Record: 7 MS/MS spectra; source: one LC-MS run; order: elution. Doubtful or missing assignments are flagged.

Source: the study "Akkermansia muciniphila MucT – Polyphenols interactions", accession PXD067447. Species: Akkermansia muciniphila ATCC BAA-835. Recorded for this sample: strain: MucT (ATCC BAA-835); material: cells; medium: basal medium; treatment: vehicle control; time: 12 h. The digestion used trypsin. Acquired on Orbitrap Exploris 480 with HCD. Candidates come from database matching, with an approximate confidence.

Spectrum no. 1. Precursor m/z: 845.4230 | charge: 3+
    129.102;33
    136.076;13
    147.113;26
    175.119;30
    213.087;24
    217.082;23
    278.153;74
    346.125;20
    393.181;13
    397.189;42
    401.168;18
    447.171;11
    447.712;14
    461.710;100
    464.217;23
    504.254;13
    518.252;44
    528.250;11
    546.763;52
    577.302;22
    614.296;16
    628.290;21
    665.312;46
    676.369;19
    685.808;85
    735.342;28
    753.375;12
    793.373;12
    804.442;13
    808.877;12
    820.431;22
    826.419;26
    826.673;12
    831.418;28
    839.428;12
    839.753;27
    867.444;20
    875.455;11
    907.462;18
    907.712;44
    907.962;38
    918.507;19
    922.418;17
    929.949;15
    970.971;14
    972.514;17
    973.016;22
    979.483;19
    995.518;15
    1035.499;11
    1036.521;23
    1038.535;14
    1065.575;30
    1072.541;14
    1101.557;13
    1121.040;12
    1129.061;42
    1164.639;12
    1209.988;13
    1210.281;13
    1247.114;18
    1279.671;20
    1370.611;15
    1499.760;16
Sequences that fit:
1. GRENAHQELGYDVFNKVIADMK (prob. 0.99)
Calculated monoisotopic mass: 2533.2384 Da
Bond coverage: 17 of 21
Residues whose order the peaks leave open: R2-A5, N15-K16
Assigned peaks:
    129.102;33 = y1-H2O+
    136.076;13 = Y immonium
    147.113;26 = y1+
    175.119;30 = unknown
    213.087;24 = unknown
    217.082;23 = unknown
    278.153;74 = y2+
    346.125;20 = unknown
    393.181;13 = y3+
    397.189;42 = b7++
    401.168;18 = unknown
    447.171;11 = unknown
    447.712;14 = unknown
    461.710;100 = b8++
    464.217;23 = y4+
    504.254;13 = unknown
    518.252;44 = b9++
    528.250;11 = b5+
    546.763;52 = b10++
    577.302;22 = y5+
    614.296;16 = unknown
    628.290;21 = b11++
    665.312;46 = b6+
    676.369;19 = y6+
    685.808;85 = b12++
    735.342;28 = b13++
    753.375;12 = unknown
    793.373;12 = b7+
    804.442;13 = unknown
    808.877;12 = b14++
    820.431;22 = unknown
    826.419;26 = y21+++
    826.673;12 = unknown
    831.418;28 = unknown
    839.428;12 = unknown
    839.753;27 = p-NH3+++
    867.444;20 = unknown
    875.455;11 = unknown
    907.462;18 = unknown
    907.712;44 = unknown
    907.962;38 = unknown
    918.507;19 = y8+
    922.418;17 = b8+
    929.949;15 = b16++
    970.971;14 = b17-NH3++
    972.514;17 = unknown
    973.016;22 = unknown
    979.483;19 = b17++
    995.518;15 = unknown
    1035.499;11 = b9+
    1036.521;23 = unknown
    1038.535;14 = unknown
    1065.575;30 = y9+
    1072.541;14 = unknown
    1101.557;13 = unknown
    1121.040;12 = unknown
    1129.061;42 = b20++
    1164.639;12 = y10+
    1209.988;13 = unknown
    1210.281;13 = unknown
    1247.114;18 = unknown
    1279.671;20 = y11+
    1370.611;15 = b12+
    1499.760;16 = y13+

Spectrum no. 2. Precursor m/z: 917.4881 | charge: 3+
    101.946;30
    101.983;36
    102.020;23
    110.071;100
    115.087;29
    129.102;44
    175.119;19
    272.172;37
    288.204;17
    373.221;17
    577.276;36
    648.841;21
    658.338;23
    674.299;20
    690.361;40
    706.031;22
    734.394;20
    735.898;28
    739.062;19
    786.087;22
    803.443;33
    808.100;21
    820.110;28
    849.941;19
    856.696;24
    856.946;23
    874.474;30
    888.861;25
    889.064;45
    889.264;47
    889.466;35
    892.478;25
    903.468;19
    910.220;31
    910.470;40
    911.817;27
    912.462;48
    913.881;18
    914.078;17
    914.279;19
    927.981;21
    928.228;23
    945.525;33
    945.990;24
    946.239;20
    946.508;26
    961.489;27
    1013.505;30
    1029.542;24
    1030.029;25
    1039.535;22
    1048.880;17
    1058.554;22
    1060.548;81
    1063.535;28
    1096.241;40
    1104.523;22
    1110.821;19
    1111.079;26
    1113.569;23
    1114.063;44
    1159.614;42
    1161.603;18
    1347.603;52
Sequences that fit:
1. RILEENPDVVDEEELRSLLQPTR (prob. 0.60)
Assigned peaks:
    101.946;30 = unknown
    101.983;36 = unknown
    102.020;23 = unknown
    110.071;100 = unknown
    115.087;29 = unknown
    129.102;44 = unknown
    175.119;19 = y1+
    272.172;37 = unknown
    288.204;17 = unknown
    373.221;17 = y3+
    577.276;36 = unknown
    648.841;21 = unknown
    658.338;23 = unknown
    674.299;20 = unknown
    690.361;40 = unknown
    706.031;22 = unknown
    734.394;20 = unknown
    735.898;28 = y12++
    739.062;19 = unknown
    786.087;22 = unknown
    803.443;33 = unknown
    808.100;21 = unknown
    820.110;28 = unknown
    849.941;19 = unknown
    856.696;24 = unknown
    856.946;23 = unknown
    874.474;30 = unknown
    888.861;25 = unknown
    889.064;45 = unknown
    889.264;47 = unknown
    889.466;35 = unknown
    892.478;25 = y15++
    903.468;19 = unknown
    910.220;31 = unknown
    910.470;40 = unknown
    911.817;27 = p-NH3+++
    912.462;48 = unknown
    913.881;18 = unknown
    914.078;17 = unknown
    914.279;19 = unknown
    927.981;21 = unknown
    928.228;23 = unknown
    945.525;33 = unknown
    945.990;24 = unknown
    946.239;20 = unknown
    946.508;26 = unknown
    961.489;27 = unknown
    1013.505;30 = unknown
    1029.542;24 = unknown
    1030.029;25 = unknown
    1039.535;22 = unknown
    1048.880;17 = unknown
    1058.554;22 = unknown
    1060.548;81 = b18-NH3++
    1063.535;28 = unknown
    1096.241;40 = unknown
    1104.523;22 = unknown
    1110.821;19 = unknown
    1111.079;26 = y19-H2O++
    1113.569;23 = unknown
    1114.063;44 = unknown
    1159.614;42 = unknown
    1161.603;18 = unknown
    1347.603;52 = unknown

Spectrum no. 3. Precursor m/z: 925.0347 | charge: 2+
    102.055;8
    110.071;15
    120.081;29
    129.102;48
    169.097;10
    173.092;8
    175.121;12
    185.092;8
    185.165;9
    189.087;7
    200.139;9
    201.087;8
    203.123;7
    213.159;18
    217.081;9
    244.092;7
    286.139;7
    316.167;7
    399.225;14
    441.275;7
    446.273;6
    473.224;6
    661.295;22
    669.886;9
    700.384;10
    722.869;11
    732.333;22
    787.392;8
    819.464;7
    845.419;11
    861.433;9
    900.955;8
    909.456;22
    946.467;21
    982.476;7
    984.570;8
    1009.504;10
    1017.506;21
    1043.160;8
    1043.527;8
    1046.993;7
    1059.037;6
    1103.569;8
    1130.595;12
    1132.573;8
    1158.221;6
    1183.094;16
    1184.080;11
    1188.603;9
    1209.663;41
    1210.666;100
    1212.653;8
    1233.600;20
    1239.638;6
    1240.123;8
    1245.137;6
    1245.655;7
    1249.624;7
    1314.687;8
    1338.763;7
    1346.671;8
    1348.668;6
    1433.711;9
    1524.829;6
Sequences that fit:
1. VLIDAKPEGLLPEWLR (prob. 0.90)
Calculated monoisotopic mass: 1848.0509 Da
Bond coverage: 5 of 15
Residues whose order the peaks leave open: V1-L2, I3-D4, A5-K6, P7-L11, P12-L15
Assigned peaks:
    102.055;8 = E immonium
    110.071;15 = unknown
    120.081;29 = unknown
    129.102;48 = unknown
    169.097;10 = unknown
    173.092;8 = unknown
    175.121;12 = y1+
    185.092;8 = unknown
    185.165;9 = a2+
    189.087;7 = unknown
    200.139;9 = unknown
    201.087;8 = unknown
    203.123;7 = unknown
    213.159;18 = b2+
    217.081;9 = unknown
    244.092;7 = unknown
    286.139;7 = unknown
    316.167;7 = unknown
    399.225;14 = unknown
    441.275;7 = b4+
    446.273;6 = unknown
    473.224;6 = unknown
    661.295;22 = unknown
    669.886;9 = unknown
    700.384;10 = y5+
    722.869;11 = unknown
    732.333;22 = unknown
    787.392;8 = unknown
    819.464;7 = unknown
    845.419;11 = unknown
    861.433;9 = unknown
    900.955;8 = unknown
    909.456;22 = unknown
    946.467;21 = unknown
    982.476;7 = unknown
    984.570;8 = unknown
    1009.504;10 = unknown
    1017.506;21 = unknown
    1043.160;8 = unknown
    1043.527;8 = unknown
    1046.993;7 = unknown
    1059.037;6 = unknown
    1103.569;8 = unknown
    1130.595;12 = unknown
    1132.573;8 = unknown
    1158.221;6 = unknown
    1183.094;16 = unknown
    1184.080;11 = unknown
    1188.603;9 = unknown
    1209.663;41 = y10+
    1210.666;100 = unknown
    1212.653;8 = unknown
    1233.600;20 = unknown
    1239.638;6 = unknown
    1240.123;8 = unknown
    1245.137;6 = unknown
    1245.655;7 = unknown
    1249.624;7 = unknown
    1314.687;8 = unknown
    1338.763;7 = unknown
    1346.671;8 = unknown
    1348.668;6 = unknown
    1433.711;9 = unknown
    1524.829;6 = unknown

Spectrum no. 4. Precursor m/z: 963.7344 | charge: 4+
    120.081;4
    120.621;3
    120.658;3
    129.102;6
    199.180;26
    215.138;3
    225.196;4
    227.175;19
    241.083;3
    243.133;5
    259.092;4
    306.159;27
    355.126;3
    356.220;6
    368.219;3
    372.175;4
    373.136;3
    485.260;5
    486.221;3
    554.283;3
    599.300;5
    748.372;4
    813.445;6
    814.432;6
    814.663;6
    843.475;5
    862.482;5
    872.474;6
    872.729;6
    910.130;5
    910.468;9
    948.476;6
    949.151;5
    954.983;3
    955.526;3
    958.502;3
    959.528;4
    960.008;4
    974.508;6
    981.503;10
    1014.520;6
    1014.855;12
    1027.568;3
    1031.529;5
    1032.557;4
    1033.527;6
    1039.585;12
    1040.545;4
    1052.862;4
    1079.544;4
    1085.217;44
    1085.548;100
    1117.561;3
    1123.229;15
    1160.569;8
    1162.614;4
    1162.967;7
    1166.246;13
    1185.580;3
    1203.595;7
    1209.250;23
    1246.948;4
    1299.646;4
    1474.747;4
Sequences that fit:
1. ILEENPDVVDEEELRSLLQPTRLYHDVVEDMR (prob. 0.90)
Calculated monoisotopic mass: 3850.9047 Da
Bond coverage: 12 of 31
Residues whose order the peaks leave open: E11-D26, V27-D30, M31-R32
Assigned peaks:
    120.081;4 = unknown
    120.621;3 = unknown
    120.658;3 = unknown
    129.102;6 = unknown
    199.180;26 = a2+
    215.138;3 = int. LE-CO
    225.196;4 = unknown
    227.175;19 = b2+
    241.083;3 = int. EE-H2O
    243.133;5 = int. LE
    259.092;4 = int. EE
    306.159;27 = y2+
    355.126;3 = int. EEN-H2O
    356.220;6 = b3+
    368.219;3 = unknown
    372.175;4 = int. LEE
    373.136;3 = int. EEN
    485.260;5 = b4+
    486.221;3 = int. LEEN
    554.283;3 = unknown
    599.300;5 = b5+
    748.372;4 = y6+
    813.445;6 = unknown
    814.432;6 = unknown
    814.663;6 = unknown
    843.475;5 = unknown
    862.482;5 = unknown
    872.474;6 = unknown
    872.729;6 = unknown
    910.130;5 = y22+++
    910.468;9 = b8+
    948.476;6 = y23+++
    949.151;5 = unknown
    954.983;3 = unknown
    955.526;3 = unknown
    958.502;3 = unknown
    959.528;4 = unknown
    960.008;4 = unknown
    974.508;6 = unknown
    981.503;10 = y24+++
    1014.520;6 = y25+++
    1014.855;12 = y25+++ isotope
    1027.568;3 = unknown
    1031.529;5 = unknown
    1032.557;4 = unknown
    1033.527;6 = unknown
    1039.585;12 = unknown
    1040.545;4 = unknown
    1052.862;4 = y26+++
    1079.544;4 = unknown
    1085.217;44 = y27+++
    1085.548;100 = y27+++ isotope
    1117.561;3 = unknown
    1123.229;15 = y28+++
    1160.569;8 = unknown
    1162.614;4 = y19-NH3++
    1162.967;7 = unknown
    1166.246;13 = y29+++
    1185.580;3 = unknown
    1203.595;7 = unknown
    1209.250;23 = y30+++
    1246.948;4 = y31+++
    1299.646;4 = unknown
    1474.747;4 = unknown

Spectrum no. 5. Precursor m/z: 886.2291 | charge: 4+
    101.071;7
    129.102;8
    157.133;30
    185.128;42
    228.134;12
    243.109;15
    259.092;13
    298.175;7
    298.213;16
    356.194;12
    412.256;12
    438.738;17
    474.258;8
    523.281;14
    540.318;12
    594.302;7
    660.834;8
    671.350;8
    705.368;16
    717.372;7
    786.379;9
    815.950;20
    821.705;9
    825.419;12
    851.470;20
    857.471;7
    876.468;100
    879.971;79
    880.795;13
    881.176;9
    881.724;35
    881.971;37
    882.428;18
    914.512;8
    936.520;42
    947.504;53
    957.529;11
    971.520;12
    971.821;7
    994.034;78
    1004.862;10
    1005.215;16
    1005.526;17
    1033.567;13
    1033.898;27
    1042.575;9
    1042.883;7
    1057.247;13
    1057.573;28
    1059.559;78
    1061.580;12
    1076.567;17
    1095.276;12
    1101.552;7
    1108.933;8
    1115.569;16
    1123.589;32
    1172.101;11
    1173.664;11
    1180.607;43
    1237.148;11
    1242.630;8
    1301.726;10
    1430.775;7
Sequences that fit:
1. TTLTLTAIAQAQKSGGLAAFIDVEHALDPQYAAR (prob. 0.60)
Assigned peaks:
    101.071;7 = Q immonium
    129.102;8 = unknown
    157.133;30 = unknown
    185.128;42 = unknown
    228.134;12 = unknown
    243.109;15 = unknown
    259.092;13 = unknown
    298.175;7 = b3-H2O+
    298.213;16 = unknown
    356.194;12 = unknown
    412.256;12 = unknown
    438.738;17 = unknown
    474.258;8 = unknown
    523.281;14 = unknown
    540.318;12 = unknown
    594.302;7 = unknown
    660.834;8 = unknown
    671.350;8 = unknown
    705.368;16 = y6+
    717.372;7 = unknown
    786.379;9 = unknown
    815.950;20 = unknown
    821.705;9 = unknown
    825.419;12 = unknown
    851.470;20 = unknown
    857.471;7 = unknown
    876.468;100 = unknown
    879.971;79 = unknown
    880.795;13 = unknown
    881.176;9 = unknown
    881.724;35 = p-H2O++++
    881.971;37 = p-NH3++++
    882.428;18 = unknown
    914.512;8 = unknown
    936.520;42 = unknown
    947.504;53 = y27+++
    957.529;11 = unknown
    971.520;12 = unknown
    971.821;7 = unknown
    994.034;78 = unknown
    1004.862;10 = y29+++
    1005.215;16 = unknown
    1005.526;17 = unknown
    1033.567;13 = unknown
    1033.898;27 = unknown
    1042.575;9 = unknown
    1042.883;7 = unknown
    1057.247;13 = unknown
    1057.573;28 = unknown
    1059.559;78 = unknown
    1061.580;12 = unknown
    1076.567;17 = unknown
    1095.276;12 = unknown
    1101.552;7 = unknown
    1108.933;8 = unknown
    1115.569;16 = unknown
    1123.589;32 = unknown
    1172.101;11 = unknown
    1173.664;11 = unknown
    1180.607;43 = unknown
    1237.148;11 = unknown
    1242.630;8 = unknown
    1301.726;10 = unknown
    1430.775;7 = unknown
Likely co-fragmented peptide: ALLNQMDLGASLEQLLAPGKANSFR [z=3] - b2+ 185.128, b3+ 298.213, b4+ 412.256, b5+ 540.318, y5+ 594.302, b6+ 671.350, b7+ 786.379, y8+ 876.468, y12+ 1301.726, y13+ 1430.775

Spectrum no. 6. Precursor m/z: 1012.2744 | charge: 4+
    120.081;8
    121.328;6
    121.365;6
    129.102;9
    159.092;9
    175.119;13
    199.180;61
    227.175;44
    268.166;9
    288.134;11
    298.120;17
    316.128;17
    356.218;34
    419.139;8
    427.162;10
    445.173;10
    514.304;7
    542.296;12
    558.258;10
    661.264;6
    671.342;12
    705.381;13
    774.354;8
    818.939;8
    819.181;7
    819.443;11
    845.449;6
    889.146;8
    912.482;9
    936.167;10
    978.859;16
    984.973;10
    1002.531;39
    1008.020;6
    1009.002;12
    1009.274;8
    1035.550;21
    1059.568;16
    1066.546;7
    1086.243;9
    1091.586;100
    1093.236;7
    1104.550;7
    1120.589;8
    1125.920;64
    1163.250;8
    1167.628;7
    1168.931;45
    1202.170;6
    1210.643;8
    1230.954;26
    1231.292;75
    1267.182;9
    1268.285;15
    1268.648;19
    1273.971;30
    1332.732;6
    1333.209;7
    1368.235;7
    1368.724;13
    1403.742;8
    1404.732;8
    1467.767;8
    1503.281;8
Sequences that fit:
1. IIEWECPAVAQAAMISGVAQSPIRDMEAYTLELRKR (prob. 0.90)
Calculated monoisotopic mass: 4045.0587 Da
Bond coverage: 14 of 35
Residues whose order the peaks leave open: P7-A8, A13-M14, S16-D25, M26-K35
Assigned peaks:
    120.081;8 = unknown
    121.328;6 = unknown
    121.365;6 = unknown
    129.102;9 = unknown
    159.092;9 = W immonium
    175.119;13 = y1+
    199.180;61 = a2+
    227.175;44 = b2+
    268.166;9 = int. PAV
    288.134;11 = int. EW-CO
    298.120;17 = int. EW-H2O
    316.128;17 = int. EW
    356.218;34 = b3+
    419.139;8 = int. WEC
    427.162;10 = int. EWE-H2O
    445.173;10 = int. EWE
    514.304;7 = a4+
    542.296;12 = b4+
    558.258;10 = int. IEWE
    661.264;6 = unknown
    671.342;12 = b5+
    705.381;13 = y11++
    774.354;8 = b6+
    818.939;8 = unknown
    819.181;7 = unknown
    819.443;11 = unknown
    845.449;6 = unknown
    889.146;8 = unknown
    912.482;9 = y24+++
    936.167;10 = y25+++
    978.859;16 = y26+++
    984.973;10 = unknown
    1002.531;39 = y27+++
    1008.020;6 = p-NH3++++
    1009.002;12 = unknown
    1009.274;8 = unknown
    1035.550;21 = y28+++
    1059.568;16 = unknown
    1066.546;7 = unknown
    1086.243;9 = unknown
    1091.586;100 = y30+++
    1093.236;7 = unknown
    1104.550;7 = unknown
    1120.589;8 = unknown
    1125.920;64 = y31+++
    1163.250;8 = unknown
    1167.628;7 = unknown
    1168.931;45 = y32+++
    1202.170;6 = unknown
    1210.643;8 = y21++
    1230.954;26 = y33+++
    1231.292;75 = y33+++ isotope
    1267.182;9 = y22++
    1268.285;15 = unknown
    1268.648;19 = unknown
    1273.971;30 = y34+++
    1332.732;6 = unknown
    1333.209;7 = unknown
    1368.235;7 = y24++
    1368.724;13 = unknown
    1403.742;8 = y25++
    1404.732;8 = unknown
    1467.767;8 = y26++
    1503.281;8 = y27++

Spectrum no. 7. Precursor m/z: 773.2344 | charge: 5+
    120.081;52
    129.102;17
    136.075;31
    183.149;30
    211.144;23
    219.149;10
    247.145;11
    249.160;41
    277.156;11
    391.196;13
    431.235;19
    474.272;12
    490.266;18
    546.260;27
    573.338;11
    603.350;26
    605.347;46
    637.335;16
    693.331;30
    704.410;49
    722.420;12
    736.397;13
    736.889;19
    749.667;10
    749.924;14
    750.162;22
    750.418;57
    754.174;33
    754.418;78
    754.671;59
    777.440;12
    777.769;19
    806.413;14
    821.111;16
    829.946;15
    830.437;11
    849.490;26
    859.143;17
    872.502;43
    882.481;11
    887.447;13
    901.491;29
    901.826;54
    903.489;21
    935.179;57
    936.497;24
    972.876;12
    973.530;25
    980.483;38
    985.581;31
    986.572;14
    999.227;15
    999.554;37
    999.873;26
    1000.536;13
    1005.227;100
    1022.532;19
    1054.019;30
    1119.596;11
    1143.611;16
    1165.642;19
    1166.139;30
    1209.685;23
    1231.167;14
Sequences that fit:
1. IYGGLVFVPLTGALMGEINKLSKNHPPLNLVEATQK (prob. 0.90)
Calculated monoisotopic mass: 3861.1227 Da
Bond coverage: 12 of 35
Residues whose order the peaks leave open: I1-Y2, L5-V6, A13-L14, G16-H25, P26-K36
Assigned peaks:
    120.081;52 = F immonium
    129.102;17 = y1-H2O+
    136.075;31 = Y immonium
    183.149;30 = unknown
    211.144;23 = unknown
    219.149;10 = unknown
    247.145;11 = unknown
    249.160;41 = a2+
    277.156;11 = b2+
    391.196;13 = b4+
    431.235;19 = unknown
    474.272;12 = unknown
    490.266;18 = unknown
    546.260;27 = unknown
    573.338;11 = unknown
    603.350;26 = b6+
    605.347;46 = y11++
    637.335;16 = unknown
    693.331;30 = unknown
    704.410;49 = unknown
    722.420;12 = a7+
    736.397;13 = unknown
    736.889;19 = unknown
    749.667;10 = unknown
    749.924;14 = unknown
    750.162;22 = unknown
    750.418;57 = b7+
    754.174;33 = unknown
    754.418;78 = unknown
    754.671;59 = unknown
    777.440;12 = y21+++
    777.769;19 = y21+++ isotope
    806.413;14 = unknown
    821.111;16 = y22+++
    829.946;15 = y15-NH3++
    830.437;11 = unknown
    849.490;26 = b8+
    859.143;17 = unknown
    872.502;43 = unknown
    882.481;11 = y24+++
    887.447;13 = unknown
    901.491;29 = y25+++
    901.826;54 = y25+++ isotope
    903.489;21 = unknown
    935.179;57 = y26+++
    936.497;24 = unknown
    972.876;12 = y27+++
    973.530;25 = unknown
    980.483;38 = unknown
    985.581;31 = unknown
    986.572;14 = unknown
    999.227;15 = unknown
    999.554;37 = unknown
    999.873;26 = unknown
    1000.536;13 = unknown
    1005.227;100 = y28+++
    1022.532;19 = unknown
    1054.019;30 = unknown
    1119.596;11 = unknown
    1143.611;16 = unknown
    1165.642;19 = y21++
    1166.139;30 = y21++ isotope
    1209.685;23 = y11+
    1231.167;14 = y22++
Likely co-fragmented peptide: RVYATLPAIFGEDWPQKALELFDAGGAR [z=4] - y5+ 431.235, y6+ 546.260, y7+ 693.331, b6+ 704.410, y8+ 806.413, b8+ 872.502, b9+ 985.581